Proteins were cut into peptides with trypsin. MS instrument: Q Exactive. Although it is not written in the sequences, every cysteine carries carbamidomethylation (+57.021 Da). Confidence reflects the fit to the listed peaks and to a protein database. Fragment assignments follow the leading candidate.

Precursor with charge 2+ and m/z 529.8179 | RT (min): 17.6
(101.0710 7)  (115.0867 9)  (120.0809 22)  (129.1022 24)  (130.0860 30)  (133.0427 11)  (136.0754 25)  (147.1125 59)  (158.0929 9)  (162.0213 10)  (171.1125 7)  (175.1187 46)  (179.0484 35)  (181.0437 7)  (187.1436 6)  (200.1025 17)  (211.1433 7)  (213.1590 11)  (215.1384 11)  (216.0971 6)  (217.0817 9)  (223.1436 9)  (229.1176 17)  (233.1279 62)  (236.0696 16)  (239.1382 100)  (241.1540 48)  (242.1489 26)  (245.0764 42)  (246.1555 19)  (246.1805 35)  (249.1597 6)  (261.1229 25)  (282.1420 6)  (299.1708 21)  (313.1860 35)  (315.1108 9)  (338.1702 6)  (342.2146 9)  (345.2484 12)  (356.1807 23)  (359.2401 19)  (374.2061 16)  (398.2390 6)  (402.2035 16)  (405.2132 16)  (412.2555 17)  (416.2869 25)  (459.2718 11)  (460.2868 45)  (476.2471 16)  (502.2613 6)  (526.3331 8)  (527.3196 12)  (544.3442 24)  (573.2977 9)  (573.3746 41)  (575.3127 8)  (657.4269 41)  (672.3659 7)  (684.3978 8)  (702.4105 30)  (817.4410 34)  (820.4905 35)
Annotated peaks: {"y1": 147.1125, "y2": 246.1805, "y3": 345.2484, "y4": 416.2869, "y5": 544.3442, "y6": 657.4269, "y7": 820.4905, "y8++": 459.2718, "b2": 239.1382, "b3": 402.2035, "y1-H2O": 129.1022, "y1-NH3": 130.0860, "y5-NH3": 527.3196, "a2": 211.1433, "a3": 374.2061, "internal QAV": 299.1708, "internal LQA": 313.1860, "internal QAVV": 398.2390, "internal YLQ": 405.2132, "internal LQAV": 412.2555, "internal YLQA": 476.2471, "internal PYLQ": 502.2613, "internal PYLQA": 573.2977, "internal PYLQAV": 672.3659, "immonium Q": 101.0710, "immonium Y": 136.0754}
Match: [+27.9949]-LPYLQAVVK - 85%
PTMs: formylation on the N-terminus | Share of listed intensity explained: 45% | Cleavages seen: 8 of 8 | Order not shown by the fragments: none